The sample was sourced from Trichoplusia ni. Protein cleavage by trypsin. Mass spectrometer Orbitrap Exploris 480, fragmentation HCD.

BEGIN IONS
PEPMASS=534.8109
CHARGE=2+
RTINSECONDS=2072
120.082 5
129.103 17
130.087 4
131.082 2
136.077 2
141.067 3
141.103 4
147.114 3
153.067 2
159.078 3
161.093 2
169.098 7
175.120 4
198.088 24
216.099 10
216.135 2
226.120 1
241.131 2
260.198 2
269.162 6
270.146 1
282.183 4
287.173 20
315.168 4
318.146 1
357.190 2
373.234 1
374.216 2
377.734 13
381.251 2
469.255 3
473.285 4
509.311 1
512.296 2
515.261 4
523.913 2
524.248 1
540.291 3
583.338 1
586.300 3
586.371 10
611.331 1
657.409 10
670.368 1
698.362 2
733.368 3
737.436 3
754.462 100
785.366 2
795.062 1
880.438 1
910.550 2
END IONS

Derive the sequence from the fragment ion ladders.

Precursor m/z = 534.8109, charge = 2+, neutral mass = 1067.607 Da.

Start at 19.018 (water plus a proton) and follow the y series from the C-terminus:
y1 175.120: +156.102 = R
y3 374.216: +199.096 = tentatively A + Q, order unknown
y4 473.285: +99.069 = V
y5 586.371: +113.086 = L/I
y6 657.409: +71.038 = A
y7 754.462: +97.053 = P
y(n) 910.550: +156.088 = tentatively R, or G + V, order unknown
Subtract the last y ion from the whole peptide (MH+): 158.06 = tentatively A + S, or G + T, order unknown

b series, N-terminal end first, starting from the mass of a proton (1.007):
b2 159.078: +158.071 = tentatively A + S, or G + T, order unknown
b3 216.099: +57.021 = G
b4 315.168: +99.069 = V

Result: {158.071}GVPALV{199.096}R, incomplete where a mass is shown. L is written for L/I.

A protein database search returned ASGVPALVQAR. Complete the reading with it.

158.071 = AS (calculated 158.069)
199.096 = QA (calculated 199.096)
Peptide mass: 1067.609 Da (calculated).

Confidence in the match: very strong, 99%
Annotated peaks: 175.120 [y1 +R] | 374.216 [y3 +QA] | 473.285 [y4 +V] | 586.371 [y5 +L] | 657.409 [y6 +A] | 754.462 [y7 +P] | 377.734 [y7^2+] | 910.550 [y9 +GV] | 159.078 [b2 +AS] | 216.099 [b3 +G] | 315.168 [b4 +V] | 357.190 [y3-NH3] | 737.436 [y7-NH3] | 141.067 [b2-H2O] | 198.088 [b3-H2O] | 131.082 [a2] | 287.173 [a4] | 141.103 [PA-CO internal] | 169.098 [PA internal] | 282.183 [PAL internal] | 381.251 [VPAL internal] | 509.311 [PALVQ internal]